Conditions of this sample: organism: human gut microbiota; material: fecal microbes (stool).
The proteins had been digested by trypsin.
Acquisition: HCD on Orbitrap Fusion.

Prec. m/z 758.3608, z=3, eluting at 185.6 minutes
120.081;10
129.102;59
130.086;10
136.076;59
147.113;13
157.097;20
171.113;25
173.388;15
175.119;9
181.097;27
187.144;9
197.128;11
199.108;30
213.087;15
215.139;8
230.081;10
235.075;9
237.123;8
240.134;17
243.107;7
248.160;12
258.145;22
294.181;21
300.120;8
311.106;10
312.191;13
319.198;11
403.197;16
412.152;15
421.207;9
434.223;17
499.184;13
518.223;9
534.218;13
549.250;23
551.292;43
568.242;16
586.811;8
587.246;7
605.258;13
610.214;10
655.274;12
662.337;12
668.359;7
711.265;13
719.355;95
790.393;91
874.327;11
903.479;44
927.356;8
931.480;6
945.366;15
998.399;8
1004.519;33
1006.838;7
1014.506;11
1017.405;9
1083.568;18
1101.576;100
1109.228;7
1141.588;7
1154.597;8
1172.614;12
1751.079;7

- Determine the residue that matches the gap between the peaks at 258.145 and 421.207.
  The step is 163.062; tyrosine (Y) has residue mass 163.063 and matches it.

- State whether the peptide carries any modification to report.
  Yes (carbamylation on the N-terminus and oxidation on M4).

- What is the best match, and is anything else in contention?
  [+43.0058]-ITYM[+15.9949]SPDYAAPTLAGLDDATK (prob. 0.90)

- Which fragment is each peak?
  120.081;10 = ?
129.102;59 = a1
130.086;10 = y1-17
136.076;59 = imm. Y
147.113;13 = y1
157.097;20 = b1
171.113;25 = int(GL)
173.388;15 = ?
175.119;9 = ?
181.097;27 = int(PT-18)
187.144;9 = int(TL-28)
197.128;11 = int(TL-18)
199.108;30 = int(PT)
213.087;15 = int(PD)
215.139;8 = int(TL)
230.081;10 = ?
235.075;9 = int(M[+15.9949]S)
237.123;8 = ?
240.134;17 = b2-18
243.107;7 = ?
248.160;12 = y2
258.145;22 = b2
294.181;21 = int(PTL-18)
300.120;8 = int(SPD)
311.106;10 = int(YM[+15.9949])
312.191;13 = int(PTL)
319.198;11 = y3
403.197;16 = b3-18
412.152;15 = int(TYM[+15.9949])
421.207;9 = b3
434.223;17 = y4
499.184;13 = int(TYM[+15.9949]S)
518.223;9 = int(PDYAA)
534.218;13 = ?
549.250;23 = y5
551.292;43 = y11^2
568.242;16 = b4
586.811;8 = y12^2
587.246;7 = ?
605.258;13 = ?
610.214;10 = ?
655.274;12 = b5
662.337;12 = y6
668.359;7 = ?
711.265;13 = ?
719.355;95 = y7
790.393;91 = y8
874.327;11 = ?
903.479;44 = y9
927.356;8 = ?
931.480;6 = ?
945.366;15 = ?
998.399;8 = ?
1004.519;33 = y10
1006.838;7 = ?
1014.506;11 = ?
1017.405;9 = ?
1083.568;18 = y11-18
1101.576;100 = y11
1109.228;7 = ?
1141.588;7 = ?
1154.597;8 = y12-18
1172.614;12 = y12
1751.079;7 = ?

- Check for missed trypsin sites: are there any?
  No site was missed.

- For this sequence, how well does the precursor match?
  Theoretical m/z 758.3596; mass error +1.6 ppm.

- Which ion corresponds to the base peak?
  Peak m/z 1101.576 -> y11: the last 11 residues (PTLAGLDDATK), charge 1+.